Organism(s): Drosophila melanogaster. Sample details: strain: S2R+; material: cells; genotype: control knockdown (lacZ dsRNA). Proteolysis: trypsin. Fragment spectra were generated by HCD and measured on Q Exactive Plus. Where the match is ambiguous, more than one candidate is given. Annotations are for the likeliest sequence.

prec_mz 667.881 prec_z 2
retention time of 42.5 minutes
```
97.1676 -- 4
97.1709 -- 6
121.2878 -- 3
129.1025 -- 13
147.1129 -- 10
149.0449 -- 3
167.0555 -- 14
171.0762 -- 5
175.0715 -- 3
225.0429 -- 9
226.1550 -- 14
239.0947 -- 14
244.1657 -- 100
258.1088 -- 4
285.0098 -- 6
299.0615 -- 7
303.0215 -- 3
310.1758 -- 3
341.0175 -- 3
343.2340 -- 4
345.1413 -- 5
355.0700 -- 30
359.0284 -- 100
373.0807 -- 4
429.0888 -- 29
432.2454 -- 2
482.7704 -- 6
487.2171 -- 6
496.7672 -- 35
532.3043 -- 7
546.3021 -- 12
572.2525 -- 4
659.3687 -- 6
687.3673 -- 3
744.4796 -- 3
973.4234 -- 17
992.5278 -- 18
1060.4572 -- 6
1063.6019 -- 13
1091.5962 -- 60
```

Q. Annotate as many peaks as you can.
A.
147.1129	y1 +K
244.1657	y2 +P
343.2340	y3 +V
687.3673	y6 +TNE
432.2454	b7++
992.5278	b8 +E
496.7672	b8++
1091.5962	b9 +V
546.3021	b9++
129.1025	y1-H2O
226.1550	y2-H2O
1063.6019	a9
659.3687	parent-NH3++
345.1413	internal TNE

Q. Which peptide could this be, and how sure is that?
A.
  LRQHITNEVPK - confident

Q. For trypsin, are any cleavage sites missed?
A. 1 left uncut: after R2.

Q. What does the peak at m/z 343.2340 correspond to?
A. The peak at m/z 343.2340 is assigned to y3, which represents the last 3 residues (VPK), charge 1+.